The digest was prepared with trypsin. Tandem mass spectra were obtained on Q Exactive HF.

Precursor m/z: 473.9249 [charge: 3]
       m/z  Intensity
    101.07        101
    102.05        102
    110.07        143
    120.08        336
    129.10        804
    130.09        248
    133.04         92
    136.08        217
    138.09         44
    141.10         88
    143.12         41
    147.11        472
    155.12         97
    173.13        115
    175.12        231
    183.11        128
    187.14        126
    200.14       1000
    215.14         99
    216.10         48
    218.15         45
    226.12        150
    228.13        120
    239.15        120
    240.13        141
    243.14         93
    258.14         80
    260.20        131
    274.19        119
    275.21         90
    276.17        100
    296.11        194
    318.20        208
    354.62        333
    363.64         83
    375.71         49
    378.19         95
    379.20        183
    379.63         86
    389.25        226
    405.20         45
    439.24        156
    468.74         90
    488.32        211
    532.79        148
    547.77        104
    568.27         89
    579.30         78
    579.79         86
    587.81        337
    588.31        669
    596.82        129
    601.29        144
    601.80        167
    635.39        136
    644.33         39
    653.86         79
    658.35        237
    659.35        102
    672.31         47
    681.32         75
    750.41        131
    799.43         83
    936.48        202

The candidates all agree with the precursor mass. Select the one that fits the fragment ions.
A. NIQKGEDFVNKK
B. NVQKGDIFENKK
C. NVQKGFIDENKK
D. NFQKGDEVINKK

(A)

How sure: 0.99
Fragment annotation: {"Imm-Q": 101.07, "Imm-E": 102.05, "Imm-F": 120.08, "y1-H2O": 129.10, "y1-NH3": 130.09, "y1": 147.11, "a2": 200.14, "b2": 228.13, "internal NK": 243.14, "y2": 275.21, "y5^2+": 318.20, "y6^2+": 375.71, "y3": 389.25, "y8^2+": 468.74, "y4": 488.32, "y9^2+": 532.79, "y10-H2O^2+": 587.81, "y10-NH3^2+": 588.31, "y10^2+": 596.82, "y5": 635.39, "y6": 750.41, "y8": 936.48}